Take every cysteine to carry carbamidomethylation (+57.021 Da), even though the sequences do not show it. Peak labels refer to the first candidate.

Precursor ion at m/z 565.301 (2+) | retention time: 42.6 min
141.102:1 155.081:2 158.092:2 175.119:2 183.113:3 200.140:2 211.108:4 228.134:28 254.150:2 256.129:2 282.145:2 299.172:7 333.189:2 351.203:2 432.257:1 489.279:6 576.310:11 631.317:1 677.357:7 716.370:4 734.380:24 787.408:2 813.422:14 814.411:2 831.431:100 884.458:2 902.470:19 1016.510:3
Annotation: y1 +R (175.119) | y3 +TG (333.189) | y4 +V (432.257) | y5 +G (489.279) | y6 +S (576.310) | y7 +T (677.357) | y8 +G (734.380) | y9 +P (831.431) | y10 +A (902.470) | y11 +N (1016.510) | b2 +LN (228.134) | b3 +A (299.172) | y1-NH3 (158.092) | y8-H2O (716.370) | y9-H2O (813.422) | y9-NH3 (814.411) | y10-H2O (884.458) | b2-NH3 (211.108) | b3-NH3 (282.145) | a2 (200.140) | int(PG) (155.081) | int(PGT) (256.129)
Putative peptide: LNAPGTSGVTGR
Certainty: very high, 99%
Close rivals: none
Matched intensity: 96%; Cleavages seen: 10 of 11; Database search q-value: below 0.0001; Neutral mass: 1128.587 Da

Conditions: Conditions of this sample: organism: Cuerna striata; material: spermatostyles (pooled from several males); extract: SDS-PAGE gel slice, in-gel tryptic digest; fraction: gel slice 4. The peptides come from proteins digested with trypsin. Data were collected on Orbitrap Fusion Lumos.